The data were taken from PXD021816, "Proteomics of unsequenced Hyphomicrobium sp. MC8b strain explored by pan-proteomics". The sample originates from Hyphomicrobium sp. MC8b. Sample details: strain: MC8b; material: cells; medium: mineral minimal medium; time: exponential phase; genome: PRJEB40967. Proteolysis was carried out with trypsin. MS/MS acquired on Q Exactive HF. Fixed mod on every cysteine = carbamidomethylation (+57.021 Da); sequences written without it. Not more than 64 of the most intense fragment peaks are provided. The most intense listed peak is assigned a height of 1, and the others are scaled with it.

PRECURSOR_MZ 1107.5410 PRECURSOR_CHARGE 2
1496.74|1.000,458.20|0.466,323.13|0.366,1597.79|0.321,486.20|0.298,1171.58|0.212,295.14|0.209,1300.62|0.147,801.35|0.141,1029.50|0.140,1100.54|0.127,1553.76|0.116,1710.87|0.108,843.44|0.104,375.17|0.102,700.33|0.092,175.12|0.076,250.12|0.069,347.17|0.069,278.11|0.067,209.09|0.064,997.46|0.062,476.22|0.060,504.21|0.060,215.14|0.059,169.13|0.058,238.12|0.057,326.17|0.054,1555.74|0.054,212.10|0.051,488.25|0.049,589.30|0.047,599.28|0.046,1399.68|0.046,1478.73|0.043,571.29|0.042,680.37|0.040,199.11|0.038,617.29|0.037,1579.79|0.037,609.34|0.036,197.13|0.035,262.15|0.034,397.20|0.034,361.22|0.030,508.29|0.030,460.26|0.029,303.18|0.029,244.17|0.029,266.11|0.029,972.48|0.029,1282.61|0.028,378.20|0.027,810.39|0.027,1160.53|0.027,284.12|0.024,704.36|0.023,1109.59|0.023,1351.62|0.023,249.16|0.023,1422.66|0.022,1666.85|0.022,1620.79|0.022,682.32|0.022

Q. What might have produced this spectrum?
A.
  EPGGYITPVEAAGEFSTFVSR (confident)

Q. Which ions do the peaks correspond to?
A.
169.13 → internal PV-CO
175.12 → y1
197.13 → internal PV
199.11 → a2
209.09 → b2-H2O
212.10 → internal PGG
215.14 → internal IT
262.15 → y2
266.11 → b3-H2O
278.11 → internal GGY
284.12 → b3
323.13 → b4-H2O
326.17 → internal PVE
361.22 → y3
375.17 → internal PGGY
378.20 → internal YIT
476.22 → a5
486.20 → b5-H2O
488.25 → internal PGGYI
504.21 → b5
508.29 → y4
589.30 → a6
599.28 → b6-H2O
609.34 → y5
617.29 → b6
700.33 → b7-H2O
843.44 → y7
972.48 → y8
1029.50 → y9
1100.54 → y10
1171.58 → y11
1282.61 → y12-H2O
1300.62 → y12
1399.68 → y13
1478.73 → y14-H2O
1496.74 → y14
1597.79 → y15
1710.87 → y16

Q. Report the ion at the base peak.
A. The peak at m/z 1496.74 belongs to y14, i.e. the last 14 residues (PVEAAGEFSTFVSR), charge 1+.

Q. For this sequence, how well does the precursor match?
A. Error in ppm: +1.5 (calculated m/z 1107.5393).

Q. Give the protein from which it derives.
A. Aspartate-semialdehyde dehydrogenase (asd, A0A1I7NST7, Hyphomicrobium facile), residues 277 to 297.

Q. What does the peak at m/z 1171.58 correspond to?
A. The peak at m/z 1171.58 comes from y11, that is, the last 11 residues (AAGEFSTFVSR), charge 1+.